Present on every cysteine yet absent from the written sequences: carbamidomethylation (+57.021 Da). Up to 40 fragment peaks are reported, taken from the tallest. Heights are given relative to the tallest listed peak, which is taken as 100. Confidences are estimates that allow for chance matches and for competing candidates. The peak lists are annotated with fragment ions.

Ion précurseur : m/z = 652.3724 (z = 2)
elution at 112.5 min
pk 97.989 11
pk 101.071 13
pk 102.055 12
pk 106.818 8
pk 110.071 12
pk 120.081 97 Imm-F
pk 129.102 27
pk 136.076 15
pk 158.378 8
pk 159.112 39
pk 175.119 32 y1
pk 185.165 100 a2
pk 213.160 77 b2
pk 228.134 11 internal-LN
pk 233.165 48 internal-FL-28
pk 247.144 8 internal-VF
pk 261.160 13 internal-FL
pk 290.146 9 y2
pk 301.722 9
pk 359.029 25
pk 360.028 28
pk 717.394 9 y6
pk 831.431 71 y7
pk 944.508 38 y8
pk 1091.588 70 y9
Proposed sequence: IVFLNSNIIDR (prob. 0.99)
Modified residues: none | Backbone bonds with an ion: 6 of 10 | Protein's organism: Caenorhabditis elegans | Order taken from the database: I1-V2, S6-I9

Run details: The biological source of the sample is Caenorhabditis elegans. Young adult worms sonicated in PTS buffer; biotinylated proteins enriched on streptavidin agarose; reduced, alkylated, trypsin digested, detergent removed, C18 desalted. Peptides were produced with trypsin as the protease. Tandem mass spectra were obtained on Q Exactive HF by means of HCD fragmentation.